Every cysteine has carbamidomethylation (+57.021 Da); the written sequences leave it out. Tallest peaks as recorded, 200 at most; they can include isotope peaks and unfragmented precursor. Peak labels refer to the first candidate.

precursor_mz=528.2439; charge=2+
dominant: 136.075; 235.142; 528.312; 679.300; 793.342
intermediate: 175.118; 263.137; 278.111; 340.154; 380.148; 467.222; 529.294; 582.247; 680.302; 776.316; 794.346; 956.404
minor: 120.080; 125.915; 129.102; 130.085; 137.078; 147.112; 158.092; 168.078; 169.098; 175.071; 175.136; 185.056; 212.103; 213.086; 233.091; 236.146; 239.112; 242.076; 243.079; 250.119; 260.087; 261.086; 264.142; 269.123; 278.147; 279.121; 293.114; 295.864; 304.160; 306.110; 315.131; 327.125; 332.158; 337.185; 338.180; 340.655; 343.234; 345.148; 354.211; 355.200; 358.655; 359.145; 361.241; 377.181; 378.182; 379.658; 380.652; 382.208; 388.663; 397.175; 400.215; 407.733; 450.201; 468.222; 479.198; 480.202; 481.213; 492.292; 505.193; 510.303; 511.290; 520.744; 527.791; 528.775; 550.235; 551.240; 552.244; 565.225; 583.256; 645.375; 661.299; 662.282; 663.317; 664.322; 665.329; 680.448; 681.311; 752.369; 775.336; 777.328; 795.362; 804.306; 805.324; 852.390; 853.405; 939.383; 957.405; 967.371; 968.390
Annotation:
y1+ +R: 175.12
y2+ +E: 304.16
y3+ +Y: 467.22
y4+ +D: 582.25
y5+ +P: 679.30
y5++: 340.15
y6+ +N: 793.34
y6++: 397.18
y7+ +Y: 956.40
b2+ +VY: 263.14
b3+ +N: 377.18
y1-NH3+: 158.09
y4-NH3+: 565.23
y6-H2O+: 775.34
y6-NH3+: 776.32
y6-NH3++: 388.66
y7-NH3+: 939.38
a2+: 235.14
internal NP: 212.10
internal PD: 213.09
internal YN-CO: 250.12
internal YN: 278.11
internal YE: 293.11
internal NPD: 327.13
internal PDYE: 505.19
Y immonium: 136.08
Y immonium isotope: 137.08
a2+ isotope: 236.15
b2+ isotope: 264.14
y5++ isotope: 340.66
b3+ isotope: 378.18
y3+ isotope: 468.22
y4+ isotope: 583.26
y5+ isotope: 680.30
y5+ 2nd isotope: 681.31
y6+ isotope: 794.35
y7+ isotope: 957.41
Leading candidate: VYNPDYER (prob. 99%)
Modifications: none; Formula: C47H66N12O16; Explained intensity: 69%; Backbone bonds with an ion: 7 of 7; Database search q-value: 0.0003; Residues the ladder does not order: none

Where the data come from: Cleaved with trypsin. Which instrument and fragmentation? Orbitrap Exploris 480 and HCD.